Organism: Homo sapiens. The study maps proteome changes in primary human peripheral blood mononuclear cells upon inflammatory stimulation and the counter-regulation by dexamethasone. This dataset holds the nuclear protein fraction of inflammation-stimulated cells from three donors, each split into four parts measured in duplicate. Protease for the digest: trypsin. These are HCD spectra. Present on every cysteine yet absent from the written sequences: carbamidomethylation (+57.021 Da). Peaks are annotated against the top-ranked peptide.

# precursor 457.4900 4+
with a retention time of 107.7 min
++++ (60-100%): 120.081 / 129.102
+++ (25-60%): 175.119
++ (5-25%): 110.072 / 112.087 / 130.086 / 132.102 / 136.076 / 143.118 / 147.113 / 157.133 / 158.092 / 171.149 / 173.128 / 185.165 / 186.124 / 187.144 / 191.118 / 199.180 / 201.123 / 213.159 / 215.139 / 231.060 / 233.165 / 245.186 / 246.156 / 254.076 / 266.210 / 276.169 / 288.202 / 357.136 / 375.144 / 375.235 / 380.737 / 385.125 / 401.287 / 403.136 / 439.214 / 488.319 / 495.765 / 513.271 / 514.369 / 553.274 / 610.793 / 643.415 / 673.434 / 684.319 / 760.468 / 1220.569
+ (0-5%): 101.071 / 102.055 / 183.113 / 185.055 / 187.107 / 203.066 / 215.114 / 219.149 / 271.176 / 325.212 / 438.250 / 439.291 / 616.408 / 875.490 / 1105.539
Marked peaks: 175.119 -> y1 | 288.202 -> y2 | 375.235 -> y3 | 488.319 -> y4 | 616.408 -> y5 | 673.434 -> y6 | 760.468 -> y7 | 380.737 -> y7 2+ | 875.490 -> y8 | 438.250 -> y8 2+ | 495.765 -> y9 2+ | 1105.539 -> y10 | 553.274 -> y10 2+ | 1220.569 -> y11 | 610.793 -> y11 2+ | 684.319 -> y12 2+ | 158.092 -> y1-NH3 | 271.176 -> y2-NH3 | 191.118 -> a2 | 112.087 -> immonium R-NH3 | 120.081 -> immonium F
Best candidate: AFKLFDDDDSGKISLR - 99%
Modifications: none
Calculated monoisotopic mass: 1825.9210 Da
Matched intensity: 41%
Source protein: Centrin-3 (CETN3, O15182)
Residues: 106-121
Stretches of unproven order: A1-L4